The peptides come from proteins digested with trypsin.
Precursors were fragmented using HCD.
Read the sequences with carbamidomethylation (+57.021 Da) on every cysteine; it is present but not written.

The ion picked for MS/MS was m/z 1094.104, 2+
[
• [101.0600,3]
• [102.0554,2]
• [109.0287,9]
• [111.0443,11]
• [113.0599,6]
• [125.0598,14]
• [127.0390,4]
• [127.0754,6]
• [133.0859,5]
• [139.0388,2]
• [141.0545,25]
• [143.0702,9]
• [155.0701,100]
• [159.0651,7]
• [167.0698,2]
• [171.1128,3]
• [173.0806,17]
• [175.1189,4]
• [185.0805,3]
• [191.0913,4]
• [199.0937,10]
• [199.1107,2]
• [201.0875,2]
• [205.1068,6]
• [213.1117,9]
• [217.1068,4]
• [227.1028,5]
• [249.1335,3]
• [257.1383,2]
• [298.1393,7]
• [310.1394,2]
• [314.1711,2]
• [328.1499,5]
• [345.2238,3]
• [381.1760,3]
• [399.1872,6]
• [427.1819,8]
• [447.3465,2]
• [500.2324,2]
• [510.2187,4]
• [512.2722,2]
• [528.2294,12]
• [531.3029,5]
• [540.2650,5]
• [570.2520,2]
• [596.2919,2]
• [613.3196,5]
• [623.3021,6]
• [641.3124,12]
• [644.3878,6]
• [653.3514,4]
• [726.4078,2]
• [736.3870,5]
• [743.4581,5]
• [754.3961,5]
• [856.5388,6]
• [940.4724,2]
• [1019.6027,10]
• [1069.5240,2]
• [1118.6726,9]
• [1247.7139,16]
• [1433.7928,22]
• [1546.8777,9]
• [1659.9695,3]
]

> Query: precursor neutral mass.
From (m/z − 1.00728) × 2 we get 2186.193 Da.

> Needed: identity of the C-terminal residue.
Arginine, i.e. R.

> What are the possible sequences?
  TPEAELLWEVYLVLWAVR	90%

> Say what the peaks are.
102.0554 [imm E] | 171.1128 [a2] | 175.1189 [y1] | 298.1393 [PEA internal] | 310.1394 [b3-H2O] | 314.1711 [AEL internal] | 328.1499 [b3] | 345.2238 [y3] | 381.1760 [b4-H2O] | 399.1872 [b4] | 427.1819 [PEAE internal] | 500.2324 [a5] | 510.2187 [b5-H2O] | 528.2294 [b5] | 531.3029 [y4] | 540.2650 [PEAEL internal] | 613.3196 [a6] | 623.3021 [b6-H2O] | 641.3124 [b6] | 644.3878 [y5] | 653.3514 [PEAELL internal] | 726.4078 [a7] | 736.3870 [b7-H2O] | 743.4581 [y6] | 754.3961 [b7] | 856.5388 [y7] | 940.4724 [b8] | 1019.6027 [y8] | 1069.5240 [b9] | 1118.6726 [y9] | 1247.7139 [y10] | 1433.7928 [y11] | 1546.8777 [y12] | 1659.9695 [y13]

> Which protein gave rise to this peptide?
Sperm acrosome developmental regulator (SPACDR, Q8IZ16), residues 149 to 166.

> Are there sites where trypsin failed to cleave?
Count: 0.

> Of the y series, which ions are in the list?
y1, y3, y4, y5, y6, y7, y8, y9, y10, y11, y12 and y13.